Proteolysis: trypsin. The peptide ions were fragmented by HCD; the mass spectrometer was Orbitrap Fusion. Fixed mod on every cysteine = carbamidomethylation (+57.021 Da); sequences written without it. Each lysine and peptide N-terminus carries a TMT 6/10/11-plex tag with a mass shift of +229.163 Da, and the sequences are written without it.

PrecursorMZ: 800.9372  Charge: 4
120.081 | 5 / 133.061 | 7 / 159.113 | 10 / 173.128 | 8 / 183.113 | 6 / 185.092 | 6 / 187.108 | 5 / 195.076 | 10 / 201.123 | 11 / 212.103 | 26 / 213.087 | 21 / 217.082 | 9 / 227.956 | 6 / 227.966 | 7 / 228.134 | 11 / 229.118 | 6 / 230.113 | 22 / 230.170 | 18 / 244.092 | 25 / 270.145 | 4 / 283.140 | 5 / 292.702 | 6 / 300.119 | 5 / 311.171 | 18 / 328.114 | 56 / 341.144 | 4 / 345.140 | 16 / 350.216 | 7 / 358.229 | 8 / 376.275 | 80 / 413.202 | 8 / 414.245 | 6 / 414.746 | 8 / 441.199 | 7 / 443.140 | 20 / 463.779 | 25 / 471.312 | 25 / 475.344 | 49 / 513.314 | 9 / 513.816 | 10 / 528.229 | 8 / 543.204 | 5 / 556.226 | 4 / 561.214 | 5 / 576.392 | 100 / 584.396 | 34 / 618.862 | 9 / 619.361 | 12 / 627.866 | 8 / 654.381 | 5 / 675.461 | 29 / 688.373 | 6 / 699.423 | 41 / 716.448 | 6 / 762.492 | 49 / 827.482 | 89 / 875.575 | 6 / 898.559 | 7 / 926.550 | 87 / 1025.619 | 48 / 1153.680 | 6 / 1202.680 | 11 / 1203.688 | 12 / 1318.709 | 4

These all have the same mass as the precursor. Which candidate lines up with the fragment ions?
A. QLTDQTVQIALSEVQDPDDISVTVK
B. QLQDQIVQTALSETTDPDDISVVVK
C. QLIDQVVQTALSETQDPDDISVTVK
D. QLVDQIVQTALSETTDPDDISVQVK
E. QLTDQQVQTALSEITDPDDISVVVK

C = QLIDQVVQTALSETQDPDDISVTVK.

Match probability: 99%
Marked peaks: y1 = 376.275, y2 = 475.344, y3 = 576.392, y4 = 675.461, y5 = 762.492, y6 = 875.575, y9 = 1202.680, b1 = 358.229, b2 = 471.312, b3 = 584.396, b4 = 699.423, b5 = 827.482, b6 = 926.550, b7 = 1025.619, b8 = 1153.680, a6 = 898.559, SV-28 internal = 159.113, LS-28 internal = 173.128, LS-18 internal = 183.113, DP-28 internal = 185.092, SV internal = 187.108, LS internal = 201.123, QT-18 internal = 212.103, DP internal = 213.087, SE internal = 217.082, QV internal = 228.134, ID internal = 229.118, QT internal = 230.113, DQ internal = 244.092, DPD internal = 328.114, QDP internal = 341.144, TQD internal = 345.140, PDDI internal = 441.199, DPDD internal = 443.140, PDDIS internal = 528.229, tag ion = 230.170, y9 isotope = 1203.688